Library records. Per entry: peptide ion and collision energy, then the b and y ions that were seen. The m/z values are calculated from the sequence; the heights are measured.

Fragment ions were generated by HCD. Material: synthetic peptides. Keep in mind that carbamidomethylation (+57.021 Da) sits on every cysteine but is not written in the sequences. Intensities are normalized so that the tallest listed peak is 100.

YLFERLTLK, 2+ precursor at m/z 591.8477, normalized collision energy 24
147.113	39	y1
260.197	22	y2
277.155	39	b2
361.245	6	y3
424.223	3	b3
453.774	34	y7^2
462.253	5	b7^2
510.316	26	y8^2
518.795	3	b8^2
553.266	7	b4
630.430	18	y5
709.367	7	b5
759.472	17	y6
822.451	9	b6
906.541	100	y7
923.499	34	b7
1019.625	11	y8
1036.583	61	b8

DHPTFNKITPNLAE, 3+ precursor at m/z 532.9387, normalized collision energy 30
148.060	100	y1
219.098	34	y2
253.093	88	b2
451.194	3	b4
477.246	3	b8^2
527.769	14	b9^2
543.277	5	y5
576.296	8	b10^2
633.317	76	b11^2
689.859	35	b12^2
712.305	6	b6
953.484	3	b8
1054.532	5	b9

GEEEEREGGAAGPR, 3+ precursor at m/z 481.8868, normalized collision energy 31
136.589	1	y2^2
165.100	1	y3^2
175.119	1	y1
187.071	22	b2
200.619	1	y4^2
236.137	1	y5^2
264.648	1	y6^2
272.172	2	y2
293.159	1	y7^2
316.114	2	b3
329.193	9	y3
400.230	13	y4
435.731	8	y9^2
445.157	1	b4
471.267	2	y5
500.252	24	y10^2
528.289	4	y6
564.773	36	y11^2
585.310	4	y7
629.295	100	y12^2
693.816	1	y13^2
714.353	2	y8
730.300	1	b6
859.343	1	b7
916.364	1	b8
973.386	1	b9
1044.423	1	b10

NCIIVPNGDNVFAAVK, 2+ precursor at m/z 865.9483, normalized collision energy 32
147.113	11	y1
275.081	68	b2
388.165	89	b3
501.249	27	b4
535.324	10	y5
566.293	5	y11^2
634.392	5	y6
748.435	4	y7
1131.579	100	y11
1230.648	26	y12
1343.732	11	y13

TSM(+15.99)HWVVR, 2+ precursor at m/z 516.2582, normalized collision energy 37
175.119	60	y1
189.087	10	b2
274.187	16	y2
336.122	3	b3
348.701	51	y5^2
373.256	36	y3
422.218	6	y6^2
465.734	9	y7^2
473.181	4	b4
559.335	100	y4
659.261	3	b5
696.394	58	y5
758.329	2	b6
843.429	4	y6

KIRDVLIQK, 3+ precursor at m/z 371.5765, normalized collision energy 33
147.113	100	y1
257.161	40	b4^2
275.171	17	y2
306.695	7	b5^2
363.237	17	b6^2
388.255	23	y3
419.779	4	b7^2
483.808	4	b8^2
492.814	22	y8^2
501.340	8	y4
513.314	16	b4
612.383	19	b5
725.467	55	b6

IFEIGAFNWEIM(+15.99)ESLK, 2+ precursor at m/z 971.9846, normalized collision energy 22
147.113	11	y1
261.160	34	b2
347.229	10	y3
390.202	100	b3
476.271	10	y4
503.286	28	b4
560.308	10	b5
623.307	22	y5
631.345	36	b6
736.391	18	y6
777.387	37	y13^2
778.413	36	b7
841.908	26	y14^2
865.434	33	y7
892.456	11	b8
1051.513	28	y8
1078.536	7	b9
1165.556	49	y9
1207.578	7	b10
1312.624	41	y10
1383.661	27	y11
1440.683	74	y12
1553.767	13	y13

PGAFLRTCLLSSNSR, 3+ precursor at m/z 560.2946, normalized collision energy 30
155.081	17	b2
175.119	9	y1
226.119	10	b3
321.690	2	b6^2
373.187	3	b4
452.229	11	b8^2
463.226	3	y4
508.771	8	b9^2
550.258	19	y5
565.313	18	b10^2
597.306	9	y10^2
608.829	3	b11^2
653.848	16	y11^2
663.342	9	y6
709.366	3	b13^2
727.383	25	y12^2
762.901	34	y13^2
776.426	4	y7
791.412	100	y14^2
1016.535	3	b9